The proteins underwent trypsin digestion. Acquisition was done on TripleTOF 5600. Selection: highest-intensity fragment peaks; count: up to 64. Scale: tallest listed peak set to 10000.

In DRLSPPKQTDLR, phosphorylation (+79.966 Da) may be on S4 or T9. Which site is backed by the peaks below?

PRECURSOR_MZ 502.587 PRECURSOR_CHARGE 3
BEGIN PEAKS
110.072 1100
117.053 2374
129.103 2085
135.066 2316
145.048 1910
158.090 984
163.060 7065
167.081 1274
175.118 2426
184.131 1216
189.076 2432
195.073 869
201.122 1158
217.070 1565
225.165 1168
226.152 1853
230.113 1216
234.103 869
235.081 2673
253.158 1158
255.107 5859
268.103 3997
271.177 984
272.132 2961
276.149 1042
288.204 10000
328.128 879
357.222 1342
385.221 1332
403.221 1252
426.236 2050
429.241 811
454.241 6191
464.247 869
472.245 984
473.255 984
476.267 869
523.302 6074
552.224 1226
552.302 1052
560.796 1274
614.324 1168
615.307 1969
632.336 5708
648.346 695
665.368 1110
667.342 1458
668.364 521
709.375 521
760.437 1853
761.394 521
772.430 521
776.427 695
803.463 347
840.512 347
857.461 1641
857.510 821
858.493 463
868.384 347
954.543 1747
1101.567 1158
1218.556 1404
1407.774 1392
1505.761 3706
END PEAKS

The modification is placed on S4, which gives DRLS[Phospho]PPKQTDLR. Fits S4, not T9: y5 at 632.336, y6 at 760.437 and y8 at 954.543.

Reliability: 0.99
Fragment ions:
- y1-NH3, 158.090
- y1, 175.118
- int(QT), 230.113
- b2-NH3, 255.107
- b4-NH3++, 268.103
- y2-NH3, 271.177
- b2, 272.132
- b5-H3PO4++, 276.149
- y2, 288.204
- a3, 357.222
- b3, 385.221
- y7++, 429.241
- b4-H3PO4, 454.241
- y11+++, 464.247
- b4, 552.224
- b10-H3PO4++, 560.796
- y5-H2O, 614.324
- y5-NH3, 615.307
- y5, 632.336
- b6-H3PO4, 648.346
- int(PPKQTD), 667.342
- y6, 760.437
- b7-H3PO4, 776.427
- y8, 954.543
- b10, 1218.556
- parent, 1505.761